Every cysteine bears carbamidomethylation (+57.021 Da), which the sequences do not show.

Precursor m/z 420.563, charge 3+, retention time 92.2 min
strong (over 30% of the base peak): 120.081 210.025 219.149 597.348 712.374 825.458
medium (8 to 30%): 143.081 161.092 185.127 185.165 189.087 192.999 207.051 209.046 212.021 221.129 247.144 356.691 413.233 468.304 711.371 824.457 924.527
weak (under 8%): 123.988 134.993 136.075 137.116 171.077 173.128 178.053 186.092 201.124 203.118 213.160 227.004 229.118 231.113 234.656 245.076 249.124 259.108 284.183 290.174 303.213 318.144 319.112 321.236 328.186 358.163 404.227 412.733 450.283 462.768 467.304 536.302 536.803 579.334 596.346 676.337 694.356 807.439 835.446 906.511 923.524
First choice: STFVLDEFK[+8.0142]R[+10.0083]
Conf.: 0.99
Also possible: none close
Modified residues: a heavy SILAC label on K9 and a heavy SILAC label on R10
Share of listed intensity explained: 70%
Bonds covered: 8 of 9
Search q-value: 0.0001
Protein: Elongation factor 1-gamma (EEF1G, P26641)
Location: 286-295
Observed mass: 1258.667 Da
Interpreted peaks:
  825.458 y6
  712.374 y5
  120.081 immonium F
  219.149 int(FV-28)
  597.348 y4
  185.127 y1
  468.304 y3
  161.092 a2
  413.233 y6^2+
  924.527 y7
  221.129 int(TF-28)
  185.165 int(VL-28)
  189.087 b2
  247.144 int(FV)
  356.691 y5^2+
  579.334 y4-18
  290.174 y4-18^2+
  321.236 y2
  462.768 y7^2+
  249.124 int(TF)
  231.113 int(TF-18)
  229.118 int(LD)
  318.144 b3-18
  358.163 int(LDE)
  171.077 b2-18
  213.160 int(VL)
  201.124 int(LD-28)
  284.183 int(FK[+8.0142])
  245.076 int(DE)
  234.656 y3^2+
  536.803 y8^2+ isotope
  404.227 y6-18^2+
  536.302 y8^2+
  906.511 y7-18
  328.186 int(VLD)

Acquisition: Taxon: Homo sapiens. Recorded for this sample: strain: HEK293T; material: cells; extract: FLAG pull-down of PP7-tagged RNA. Proteolysis: trypsin. Fragment spectra were generated by HCD and measured on Orbitrap Fusion.